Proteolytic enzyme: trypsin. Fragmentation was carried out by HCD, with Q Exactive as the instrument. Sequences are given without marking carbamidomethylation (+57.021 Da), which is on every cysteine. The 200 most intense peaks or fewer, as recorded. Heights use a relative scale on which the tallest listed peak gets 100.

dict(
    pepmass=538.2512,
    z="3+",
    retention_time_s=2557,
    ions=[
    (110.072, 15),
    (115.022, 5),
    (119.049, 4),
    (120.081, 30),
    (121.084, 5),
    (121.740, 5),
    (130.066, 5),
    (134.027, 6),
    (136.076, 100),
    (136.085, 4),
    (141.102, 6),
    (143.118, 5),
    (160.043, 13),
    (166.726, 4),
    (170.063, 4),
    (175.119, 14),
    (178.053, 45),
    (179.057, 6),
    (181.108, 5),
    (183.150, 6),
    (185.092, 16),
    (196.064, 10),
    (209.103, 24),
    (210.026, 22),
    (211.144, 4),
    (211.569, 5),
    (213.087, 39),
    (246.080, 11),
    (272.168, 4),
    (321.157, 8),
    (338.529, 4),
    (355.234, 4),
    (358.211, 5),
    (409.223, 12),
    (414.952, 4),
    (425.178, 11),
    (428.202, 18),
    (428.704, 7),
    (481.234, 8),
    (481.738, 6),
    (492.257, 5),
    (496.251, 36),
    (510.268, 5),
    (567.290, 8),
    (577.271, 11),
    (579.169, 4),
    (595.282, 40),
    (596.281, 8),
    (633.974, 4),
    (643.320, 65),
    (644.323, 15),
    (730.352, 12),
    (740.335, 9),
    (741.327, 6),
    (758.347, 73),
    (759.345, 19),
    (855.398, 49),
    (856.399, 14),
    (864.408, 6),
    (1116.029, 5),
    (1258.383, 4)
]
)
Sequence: AHTDIGYPDFSAYR
ID confidence: very high
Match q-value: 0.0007
Precursor neutral mass: 1611.732 Da
Peptide ends: one end was not made by the enzyme
Interpreted peaks:
m/z 175.119: y1
m/z 409.223: y3
m/z 496.251: y4
m/z 643.320: y5
m/z 209.103: b2
m/z 425.178: b4
m/z 595.282: b6
m/z 758.347: b7
m/z 855.398: b8
m/z 428.202: b8²⁺
m/z 321.157: y2-NH3
m/z 741.327: y6-NH3
m/z 577.271: b6-H2O
m/z 740.335: b7-H2O
m/z 181.108: a2
m/z 567.290: a6
m/z 730.352: a7
m/z 185.092: internal PD-CO
m/z 213.087: internal PD
m/z 110.072: imm(H)
m/z 120.081: imm(F)
m/z 136.076: imm(Y)
m/z 121.084: imm(F) 13C
m/z 428.704: b8²⁺ 13C
m/z 596.281: b6 13C
m/z 644.323: y5 13C
m/z 759.345: b7 13C
m/z 856.399: b8 13C